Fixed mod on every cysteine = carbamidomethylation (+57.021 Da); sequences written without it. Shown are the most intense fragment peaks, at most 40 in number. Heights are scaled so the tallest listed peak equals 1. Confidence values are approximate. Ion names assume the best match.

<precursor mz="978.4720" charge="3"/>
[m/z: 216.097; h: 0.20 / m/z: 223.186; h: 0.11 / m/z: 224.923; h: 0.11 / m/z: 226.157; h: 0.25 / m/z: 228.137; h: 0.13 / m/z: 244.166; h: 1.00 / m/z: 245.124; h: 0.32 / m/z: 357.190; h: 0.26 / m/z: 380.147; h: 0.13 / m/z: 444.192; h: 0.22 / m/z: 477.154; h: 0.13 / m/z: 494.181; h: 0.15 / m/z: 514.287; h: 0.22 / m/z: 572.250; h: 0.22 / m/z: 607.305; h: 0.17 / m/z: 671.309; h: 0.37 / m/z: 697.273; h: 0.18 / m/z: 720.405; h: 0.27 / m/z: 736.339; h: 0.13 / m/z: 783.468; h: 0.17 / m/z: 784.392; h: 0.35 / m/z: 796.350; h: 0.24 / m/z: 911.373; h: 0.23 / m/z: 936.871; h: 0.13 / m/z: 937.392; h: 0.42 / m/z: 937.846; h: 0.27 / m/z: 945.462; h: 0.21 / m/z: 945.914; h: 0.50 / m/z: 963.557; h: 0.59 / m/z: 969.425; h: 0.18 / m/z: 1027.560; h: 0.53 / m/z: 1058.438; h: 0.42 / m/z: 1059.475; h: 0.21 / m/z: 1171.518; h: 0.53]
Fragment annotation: y2+ = 244.166, int. NTYD = 494.181, y9++ = 514.287, int. PM[Oxidation]AQQV = 671.309, b7+ = 697.273, y7+ = 783.468, b8+ = 796.350, b9+ = 911.373, y9-CH4SO+ = 963.557, y9+ = 1027.560, b10+ = 1058.438, b11+ = 1171.518
Proposed peptide: TSNAEGHVDFINTYDLEPM[Oxidation]AQQVIPK
Estimated confidence: 90%
Modified residues: oxidation on M19; Elemental formula: C128H197N33O44S; Precursor mass error: +1.0 ppm; Backbone bonds with an ion: 8 of 25; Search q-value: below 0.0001; Observed mass: 2932.394 Da

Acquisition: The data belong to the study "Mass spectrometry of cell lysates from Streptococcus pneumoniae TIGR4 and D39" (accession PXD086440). Organisms in this study: Streptococcus pneumoniae TIGR4 and Streptococcus pneumoniae D39. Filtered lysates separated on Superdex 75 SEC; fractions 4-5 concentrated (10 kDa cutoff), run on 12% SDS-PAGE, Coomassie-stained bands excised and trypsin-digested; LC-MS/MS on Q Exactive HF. Conditions of this sample: strain: TIGR4; genotype: wild type; material: cell lysate; extract: size-exclusion fractions 4-5, >10 kDa, SDS-PAGE band. The protease here was trypsin. Tandem mass spectra were obtained on Q Exactive HF.